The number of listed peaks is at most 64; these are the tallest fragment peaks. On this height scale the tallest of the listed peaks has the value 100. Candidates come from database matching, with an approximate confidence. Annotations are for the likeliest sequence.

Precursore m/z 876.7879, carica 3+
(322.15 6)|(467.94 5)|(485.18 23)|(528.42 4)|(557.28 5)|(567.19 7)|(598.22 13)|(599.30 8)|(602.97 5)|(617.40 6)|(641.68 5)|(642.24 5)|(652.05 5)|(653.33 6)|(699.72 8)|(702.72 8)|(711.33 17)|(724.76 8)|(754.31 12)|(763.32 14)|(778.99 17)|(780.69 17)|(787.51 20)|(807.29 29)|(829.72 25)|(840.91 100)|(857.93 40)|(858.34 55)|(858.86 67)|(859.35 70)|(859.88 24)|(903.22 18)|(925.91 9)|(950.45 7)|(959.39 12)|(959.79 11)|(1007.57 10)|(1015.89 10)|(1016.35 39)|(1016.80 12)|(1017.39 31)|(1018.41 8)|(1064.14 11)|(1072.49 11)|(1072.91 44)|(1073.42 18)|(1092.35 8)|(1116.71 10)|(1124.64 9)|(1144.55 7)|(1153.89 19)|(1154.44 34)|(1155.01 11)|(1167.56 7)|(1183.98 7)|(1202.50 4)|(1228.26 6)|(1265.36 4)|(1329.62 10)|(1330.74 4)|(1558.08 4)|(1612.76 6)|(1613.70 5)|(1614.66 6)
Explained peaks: [(322.15, "y2"), (485.18, "y3"), (557.28, "b9^2+"), (598.22, "y4"), (642.24, "b5-NH3"), (711.33, "y5"), (807.29, "y13^2+ or y6-NH3"), (903.22, "b7"), (950.45, "b16-H2O^2+"), (959.39, "b16^2+"), (1015.89, "b17^2+"), (1016.35, "b8"), (1072.91, "b18^2+"), (1154.44, "b19^2+"), (1329.62, "y10"), (1330.74, "y10 isotope"), (1612.76, "y13"), (1613.70, "y13 isotope")]
Rank 1: HFFNLDEIPSVYNDLLLLYFR, fairly confident
PTMs: none; Intensity explained: 28%; Bonds covered: 8 of 20; Organism: Saccharomyces cerevisiae; Order taken from the database: H1-E7, S10-V11, Y12-L16, F20-R21

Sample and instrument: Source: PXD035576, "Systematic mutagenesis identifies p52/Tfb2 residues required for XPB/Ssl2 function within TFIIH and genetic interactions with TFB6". The sample was taken from Saccharomyces cerevisiae. Conditions of this sample: material: Rad3-protein A immunoprecipitate (TFIIH) from whole-cell extract; medium: CSM minus leucine; extract: IgG pull-down, TEV elution, trypsin digest. Enzymatic digestion was performed using trypsin. The experiment used Orbitrap Eclipse as its mass spectrometer. Fragment m/z values are accurate only to about 0.5.